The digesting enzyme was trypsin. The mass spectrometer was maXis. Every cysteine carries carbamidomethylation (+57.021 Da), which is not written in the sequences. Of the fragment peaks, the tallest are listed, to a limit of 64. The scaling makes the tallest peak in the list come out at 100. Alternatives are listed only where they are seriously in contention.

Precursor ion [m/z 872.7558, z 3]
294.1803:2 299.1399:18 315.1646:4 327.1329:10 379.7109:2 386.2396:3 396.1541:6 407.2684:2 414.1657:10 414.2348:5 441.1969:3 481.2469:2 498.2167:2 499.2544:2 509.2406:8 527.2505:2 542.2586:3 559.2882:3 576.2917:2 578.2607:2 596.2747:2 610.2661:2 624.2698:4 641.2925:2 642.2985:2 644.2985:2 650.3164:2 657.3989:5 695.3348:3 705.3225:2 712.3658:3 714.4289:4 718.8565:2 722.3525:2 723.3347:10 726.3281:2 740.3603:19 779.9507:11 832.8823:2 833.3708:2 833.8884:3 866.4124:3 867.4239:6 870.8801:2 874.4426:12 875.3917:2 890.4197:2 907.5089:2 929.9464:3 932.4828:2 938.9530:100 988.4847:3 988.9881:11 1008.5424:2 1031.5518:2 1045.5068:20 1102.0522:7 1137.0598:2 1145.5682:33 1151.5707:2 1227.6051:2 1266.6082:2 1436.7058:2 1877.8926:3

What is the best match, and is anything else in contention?
#1 YYSLNVPLDDGIDDESYHLLFK	0.99

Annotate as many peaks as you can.
| m/z | ion |
|---|---|
| 294.1803 | y2 |
| 299.1399 | a2 |
| 315.1646 | SLN internal |
| 327.1329 | b2 |
| 396.1541 | b3-H2O |
| 407.2684 | y3 |
| 414.1657 | b3 |
| 414.2348 | SLNV internal |
| 441.1969 | PLDD internal |
| 498.2167 | PLDDG internal |
| 499.2544 | a4 |
| 509.2406 | b4-H2O |
| 527.2505 | b4 |
| 576.2917 | y9(2+) |
| 624.2698 | b5-NH3 |
| 641.2925 | b5 |
| 657.3989 | y5 |
| 712.3658 | a6 |
| 718.8565 | y12(2+) |
| 722.3525 | b6-H2O |
| 723.3347 | b6-NH3 |
| 740.3603 | b6 |
| 833.8884 | y14(2+) |
| 890.4197 | y15(2+) |
| 907.5089 | y7 |
| 929.9464 | y16-H2O(2+) |
| 932.4828 | b8-H2O |
| 938.9530 | y16(2+) |
| 988.4847 | y17(2+) |
| 1045.5068 | y18(2+) |
| 1102.0522 | y19(2+) |
| 1137.0598 | y20-NH3(2+) |
| 1145.5682 | y20(2+) |
| 1151.5707 | y9 |
| 1266.6082 | y10 |
| 1436.7058 | y12 |

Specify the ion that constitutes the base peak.
Ion: y16(2+). m/z: 938.9530. Corresponds to the last 16 residues (PLDDGIDDESYHLLFK), charge 2+.

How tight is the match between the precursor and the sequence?
m/z calculated: 872.7550. Resulting error: +0.9 ppm.